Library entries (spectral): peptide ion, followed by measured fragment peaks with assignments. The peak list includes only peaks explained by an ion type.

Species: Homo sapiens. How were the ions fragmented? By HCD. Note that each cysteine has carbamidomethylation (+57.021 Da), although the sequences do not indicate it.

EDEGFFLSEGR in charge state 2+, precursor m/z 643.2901
120.081 364 immonium F
158.093 24 y1-NH3
175.119 50 y1
187.072 329 int(EG)
215.115 37 y2-NH3
217.082 56 a2
227.067 227 b2-H2O
232.141 342 y2
233.167 26 int(FL-CO)
245.078 151 b2
261.159 29 int(FL)
302.100 47 int(DEG)
356.110 52 b3-H2O
361.184 111 y3
413.131 283 b4-H2O
448.217 691 y4
560.201 56 b5-H2O
561.301 623 y5
690.353 32 y6-H2O
708.369 999 y6
855.439 190 y7
1041.507 102 y9
Reliability: near certain

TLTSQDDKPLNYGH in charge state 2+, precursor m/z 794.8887
110.072 429 immonium H
136.076 72 immonium Y
156.077 944 y1
171.077 72 int(TS-H2O)
187.145 999 a2
189.087 58 int(TS)
213.099 611 y2
215.139 749 b2
298.179 82 b3-H2O
316.187 123 b3
376.163 138 y3
385.213 71 b4-H2O
490.205 143 y4
637.294 326 y11^2
679.305 98 y12-NH3^2
687.820 899 y12^2
700.342 946 y6
785.875 280 parent-H2O^2
828.431 438 y7
943.465 266 y8
1058.490 436 y9
1374.631 372 y12
1376.670 127 b12
Reliability: near certain

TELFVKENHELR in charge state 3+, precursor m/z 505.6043
120.081 317 immonium F
175.119 148 y1
203.103 999 a2
213.087 48 b2-H2O
215.139 70 int(EL-CO)
219.149 147 int(FV-CO)
228.171 67 int(VK)
231.098 913 b2
233.165 293 int(LF-CO)
243.133 52 int(EL)
247.145 43 int(FV)
261.160 405 int(LF)
277.655 49 y4^2
288.203 331 y2
326.169 55 b3-H2O
334.678 47 y5^2
344.182 137 b3
360.229 52 int(LFV)
390.200 61 int(ELF)
417.246 128 y3
428.907 62 y10^3
454.733 102 y7-NH3^2
463.247 489 y7^2
499.600 46 parent-H2O^3
499.934 50 parent-NH3^3
512.782 553 y8^2
554.306 144 y4
577.805 108 y9-NH3^2
586.315 669 y9^2
634.349 85 y10-NH3^2
642.858 724 y10^2
668.348 242 y5
698.373 56 y11-H2O^2
698.873 62 y11-H2O^2 isotope
707.377 92 y11^2
707.878 100 y11^2 isotope
780.361 52 y6-NH3
797.390 500 y6
908.460 81 y7-NH3
925.487 449 y7
1024.554 189 y8
Reliability: near certain

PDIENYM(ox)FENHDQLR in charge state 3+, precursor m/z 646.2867
120.081 252 immonium F
136.076 474 immonium Y
175.119 434 y1
185.092 455 a2
201.123 360 int(DI-CO)
213.087 999 b2
215.139 328 int(IE-CO)
229.119 245 int(DI)
243.134 165 int(IE)
244.093 173 int(EN)
288.204 74 y2
311.106 87 int(YM(ox))
326.171 177 b3
334.678 96 y5^2
358.162 95 int(DIE)
389.146 94 int(ENY-H2O)
407.157 68 int(ENY)
416.262 322 y3
455.214 114 b4
529.756 95 y8^2
531.289 281 y4
668.351 273 y5
684.808 86 y10^2
782.391 316 y6
894.415 73 y7-NH3
895.414 82 y7-NH3 isotope
911.434 281 y7
1058.502 317 y8
1141.540 262 y9-CH4SO
1205.539 67 y9
Reliability: near certain

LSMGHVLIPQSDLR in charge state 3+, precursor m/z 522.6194
110.071 74 immonium H
173.128 120 a2
175.119 127 y1
201.123 94 b2
226.118 134 int(PQ)
288.202 724 y2
313.157 45 b6^2
326.127 52 int(MGH)
349.678 88 y6-NH3^2
358.189 509 y6^2
413.158 48 int(SMGH)
425.195 44 int(MGHV)
428.176 142 int(PQSD)
490.261 271 y4
526.244 114 b5
597.314 85 a6
600.306 54 y5-H2O
601.295 101 y5-NH3
618.319 285 y5
625.310 326 b6
697.363 52 y6-H2O
698.347 42 y6-NH3
710.400 107 a7
715.372 999 y6
720.387 79 b7-H2O
726.882 45 y13^2
738.395 519 b7
828.457 75 y7
851.475 161 b8
941.540 103 y8
1040.607 51 y9
Reliability: near certain